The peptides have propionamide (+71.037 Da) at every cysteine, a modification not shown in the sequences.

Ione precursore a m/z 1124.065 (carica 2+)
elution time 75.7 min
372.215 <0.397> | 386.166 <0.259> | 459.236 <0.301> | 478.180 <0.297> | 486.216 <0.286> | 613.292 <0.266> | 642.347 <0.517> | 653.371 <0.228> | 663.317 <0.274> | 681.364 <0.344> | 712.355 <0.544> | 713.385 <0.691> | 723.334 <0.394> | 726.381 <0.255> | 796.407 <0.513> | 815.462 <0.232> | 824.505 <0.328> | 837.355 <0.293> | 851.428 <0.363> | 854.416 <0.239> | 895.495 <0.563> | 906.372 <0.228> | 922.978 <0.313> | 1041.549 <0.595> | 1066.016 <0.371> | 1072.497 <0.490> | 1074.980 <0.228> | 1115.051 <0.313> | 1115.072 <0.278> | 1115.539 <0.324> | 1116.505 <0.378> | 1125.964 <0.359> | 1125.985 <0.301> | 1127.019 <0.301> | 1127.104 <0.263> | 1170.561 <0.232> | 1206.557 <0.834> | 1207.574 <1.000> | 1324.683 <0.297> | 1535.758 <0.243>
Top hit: ATNIELATVQPGQNFHMFTK
Assignment confidence: toss-up
Lower-ranked matches: none in contention
Neutral mass: 2246.115 Da
Identified fragments: 642.35 -> b6, 663.32 -> y5, 713.39 -> b7, 796.41 -> b8-H2O, 851.43 -> y15-NH3++, 895.50 -> b9-H2O, 1041.55 -> b10, 1115.05 -> p-H2O++, 1115.54 -> p-NH3++, 1206.56 -> y10

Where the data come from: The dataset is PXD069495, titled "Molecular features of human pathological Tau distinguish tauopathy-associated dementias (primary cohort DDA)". The sample analysed here came from Homo sapiens. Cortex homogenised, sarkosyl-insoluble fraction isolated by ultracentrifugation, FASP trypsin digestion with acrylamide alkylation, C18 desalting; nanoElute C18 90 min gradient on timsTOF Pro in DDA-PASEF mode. Recorded for this sample: material: cerebral cortex; clinical group: chronic traumatic encephalopathy; extract: sarkosyl-insoluble fraction. Digestion enzyme: trypsin. Instrument of acquisition: timsTOF Pro.